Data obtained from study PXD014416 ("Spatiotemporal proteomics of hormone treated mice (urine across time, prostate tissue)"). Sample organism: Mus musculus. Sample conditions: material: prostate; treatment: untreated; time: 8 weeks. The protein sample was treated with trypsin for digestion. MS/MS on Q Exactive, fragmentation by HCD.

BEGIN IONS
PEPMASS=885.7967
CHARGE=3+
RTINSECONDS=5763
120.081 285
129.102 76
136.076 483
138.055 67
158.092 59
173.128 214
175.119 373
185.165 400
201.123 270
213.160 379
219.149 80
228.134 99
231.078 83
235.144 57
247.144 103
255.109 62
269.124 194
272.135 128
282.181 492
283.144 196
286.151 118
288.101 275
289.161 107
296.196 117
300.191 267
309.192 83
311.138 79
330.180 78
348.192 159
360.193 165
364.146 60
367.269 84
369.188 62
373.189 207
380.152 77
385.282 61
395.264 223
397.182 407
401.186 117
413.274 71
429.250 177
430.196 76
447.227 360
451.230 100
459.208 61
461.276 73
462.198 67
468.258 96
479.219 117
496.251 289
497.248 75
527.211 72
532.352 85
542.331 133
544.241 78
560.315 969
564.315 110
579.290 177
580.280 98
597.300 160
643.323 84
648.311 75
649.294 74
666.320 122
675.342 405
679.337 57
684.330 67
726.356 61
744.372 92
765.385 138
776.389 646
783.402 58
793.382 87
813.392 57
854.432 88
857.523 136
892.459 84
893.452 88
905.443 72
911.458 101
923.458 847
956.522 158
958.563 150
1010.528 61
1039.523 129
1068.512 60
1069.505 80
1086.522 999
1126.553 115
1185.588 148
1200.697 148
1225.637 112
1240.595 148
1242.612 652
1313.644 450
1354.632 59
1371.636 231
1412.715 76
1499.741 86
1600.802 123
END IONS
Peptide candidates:
1. VLSIFPGNQVTSVAGVYFTDISANR - 99%
Formula: C120H187N31O37
Precursor error: -0.8 ppm
Explained intensity: 67%
Bond coverage: 18 of 24
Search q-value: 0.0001
Protein: TRPM8 channel-associated factor 3 (Tcaf3, Q6QR59)
Protein's organism: Mus musculus
Observed mass: 2654.368 Da
Residues the ladder does not order: V1-L2, F5-Q9, S22-A23
Annotation: 120.081 (F immonium) | 136.076 (Y immonium) | 158.092 (y1-NH3+) | 173.128 (int LS-CO) | 175.119 (y1+) | 185.165 (a2+) | 201.123 (int LS) | 213.160 (b2+) | 228.134 (int QV) | 269.124 (int PGN) | 272.135 (y2-NH3+) | 282.181 (b3-H2O+) | 283.144 (int YF-CO) | 289.161 (y2+) | 300.191 (b3+) | 311.138 (int YF) | 330.180 (int SIF-H2O) | 348.192 (int SIF) | 385.282 (a4+) | 395.264 (b4-H2O+) | 397.182 (int PGNQ) | 413.274 (b4+) | 447.227 (y4+) | 461.276 (int LSIF) | 496.251 (int PGNQV) | 527.211 (int YFTD) | 542.331 (b5-H2O+) | 560.315 (y5+) | 597.300 (int PGNQVT) | 675.342 (y6+) | 776.389 (y7+) | 905.443 (y8-H2O+) | 923.458 (y8+) | 956.522 (b9+) | 1039.523 (y20-H2O++) | 1068.512 (y9-H2O+) | 1086.522 (y9+) | 1185.588 (y10+) | 1242.612 (y11+) | 1313.644 (y12+) | 1412.715 (y13+) | 1499.741 (y14+) | 1600.802 (y15+)